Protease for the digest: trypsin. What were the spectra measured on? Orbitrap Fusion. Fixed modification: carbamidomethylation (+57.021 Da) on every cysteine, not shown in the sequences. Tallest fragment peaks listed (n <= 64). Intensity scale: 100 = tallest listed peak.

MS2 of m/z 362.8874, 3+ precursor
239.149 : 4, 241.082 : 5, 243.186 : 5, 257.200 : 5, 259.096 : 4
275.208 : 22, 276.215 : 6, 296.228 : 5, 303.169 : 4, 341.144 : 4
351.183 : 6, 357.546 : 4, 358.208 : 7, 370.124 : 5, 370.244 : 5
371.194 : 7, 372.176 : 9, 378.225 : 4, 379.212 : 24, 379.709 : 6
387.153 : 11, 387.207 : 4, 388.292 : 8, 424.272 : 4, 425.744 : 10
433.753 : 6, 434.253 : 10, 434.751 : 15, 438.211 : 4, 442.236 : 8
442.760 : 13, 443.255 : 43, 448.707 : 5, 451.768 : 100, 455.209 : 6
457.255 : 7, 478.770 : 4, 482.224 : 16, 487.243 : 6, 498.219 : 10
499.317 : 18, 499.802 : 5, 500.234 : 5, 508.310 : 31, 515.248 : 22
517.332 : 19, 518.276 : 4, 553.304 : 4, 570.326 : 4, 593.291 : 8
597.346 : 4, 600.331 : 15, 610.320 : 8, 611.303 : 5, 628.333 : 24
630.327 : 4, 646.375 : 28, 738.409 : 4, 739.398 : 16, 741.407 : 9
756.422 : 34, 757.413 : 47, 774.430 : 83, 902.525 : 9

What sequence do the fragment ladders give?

The precursor's neutral mass is 1085.640 Da, given m/z 362.8874 and charge 3+.

y ladder (C-terminus first), start = water + proton (19.018):
y2 275.208: +256.190 = perhaps K + K
y3 388.292: +113.084 = L/I
y4 517.332: +129.040 = E
y5 646.375: +129.043 = E
y6 774.430: +128.055 = Q
y7 902.525: +128.095 = K
End of the y ladder to MH+: 184.12 = tentatively A + L/I, order unknown

Sequence with mass gaps: <gap 184.12>KQEEL<gap 256.190>. I and L are not distinguished.

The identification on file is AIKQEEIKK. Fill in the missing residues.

The gap of 184.12 is AI, calculated 184.121.
The gap of 256.190 is KK, calculated 256.190.
Calculated mass 1085.644 Da; observed 1085.640 Da.

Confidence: confident
Identified fragments:
275.208 → y2
370.244 → internal-IKQ
372.176 → internal-EEI
379.212 → y6-NH3++
387.153 → internal-QEE
388.292 → y3
442.760 → y7-H2O++
443.255 → y7-NH3++
451.768 → y7++
499.317 → y4-H2O
499.802 → y8-NH3++
500.234 → internal-QEEI
508.310 → y8++
515.248 → internal-KQEE
517.332 → y4
553.304 → b5-NH3
570.326 → b5
646.375 → y5
756.422 → y6-H2O
757.413 → y6-NH3
774.430 → y6
902.525 → y7